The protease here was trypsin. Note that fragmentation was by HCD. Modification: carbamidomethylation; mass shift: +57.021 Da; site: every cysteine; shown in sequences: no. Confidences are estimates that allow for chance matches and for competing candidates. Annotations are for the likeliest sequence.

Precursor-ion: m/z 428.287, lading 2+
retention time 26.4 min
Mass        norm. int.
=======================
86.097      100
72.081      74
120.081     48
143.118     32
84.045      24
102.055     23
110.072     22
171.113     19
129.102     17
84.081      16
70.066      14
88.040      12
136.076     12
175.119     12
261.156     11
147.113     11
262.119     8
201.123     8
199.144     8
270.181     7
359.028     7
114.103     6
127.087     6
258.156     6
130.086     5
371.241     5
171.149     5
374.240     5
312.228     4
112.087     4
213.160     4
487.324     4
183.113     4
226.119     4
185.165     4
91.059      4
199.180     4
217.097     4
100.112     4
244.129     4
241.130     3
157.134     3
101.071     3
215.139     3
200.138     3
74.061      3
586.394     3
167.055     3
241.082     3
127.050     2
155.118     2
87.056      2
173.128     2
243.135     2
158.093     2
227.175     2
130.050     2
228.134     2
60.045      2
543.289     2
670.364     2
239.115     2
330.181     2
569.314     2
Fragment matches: 147.113 y1 +K | 261.156 y2 +N | 374.240 y3 +L | 487.324 y4 +L | 586.394 y5 +V | 171.113 b2 +VA | 270.181 b3 +V | 129.102 y1-H2O | 130.086 y1-NH3 | 244.129 y2-NH3 | 143.118 a2 | 171.149 internal VV-CO | 185.165 internal VL-CO | 199.144 internal VV | 199.180 internal LL-CO | 200.138 internal LN-CO | 213.160 internal VL | 227.175 internal LL | 228.134 internal LN | 312.228 internal VVL | 72.081 V immonium | 84.081 K-NH3 immonium | 86.097 L/I immonium | 87.056 N immonium
Possible identities:
  VAVVLLNK (prob. 0.99)
Mods: none; Formula: C40H74N10O10; Neutral mass: 854.559 Da; Residues whose order the peaks leave open: V1-A2